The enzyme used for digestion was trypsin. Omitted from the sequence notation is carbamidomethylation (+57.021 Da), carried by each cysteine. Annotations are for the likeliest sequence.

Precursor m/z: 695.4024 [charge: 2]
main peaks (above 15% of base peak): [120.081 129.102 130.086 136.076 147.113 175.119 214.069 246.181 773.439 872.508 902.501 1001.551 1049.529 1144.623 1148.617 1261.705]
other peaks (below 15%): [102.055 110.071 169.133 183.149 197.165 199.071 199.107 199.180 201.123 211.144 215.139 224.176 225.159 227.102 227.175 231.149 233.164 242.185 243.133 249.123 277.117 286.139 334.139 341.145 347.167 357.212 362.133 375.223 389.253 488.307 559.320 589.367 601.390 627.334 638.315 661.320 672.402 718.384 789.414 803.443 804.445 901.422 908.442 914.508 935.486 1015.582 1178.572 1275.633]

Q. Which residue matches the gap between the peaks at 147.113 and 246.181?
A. For a gap of 99.068, the match is valine (V), with residue mass 99.068.

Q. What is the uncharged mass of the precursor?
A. 1388.790 Da, calculated as (m/z − 1.00728) × 2.

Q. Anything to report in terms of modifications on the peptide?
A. No, none to report.

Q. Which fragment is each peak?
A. y_1 (147.113), y_2 (246.181), y_3 (375.223), y_4 (488.307), y_5 (601.390), y_7 (773.439), y_8 (872.508), y_9 (1001.551), y_10 (1148.617), y_11 (1261.705), b_2 (242.185), b_3 (389.253), b_7 (789.414), b_8 (902.501), b_9 (1015.582), b_10 (1144.623), y_1-H2O (129.102), y_1-NH3 (130.086), y_3-H2O (357.212), b_2-H2O (224.176), b_2-NH3 (225.159), internal II-CO (199.180), internal IE-CO (215.139), internal II (227.175), internal IE (243.133), internal FE-CO (249.123), internal FE (277.117), internal EVG (286.139), Imm-E (102.055), Imm-F (120.081)

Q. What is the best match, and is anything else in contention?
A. KLFEVGDIIEVK
ID confidence: 99%
Alternatives: none in contention

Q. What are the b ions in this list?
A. b2, b3, b7, b8, b9 and b10.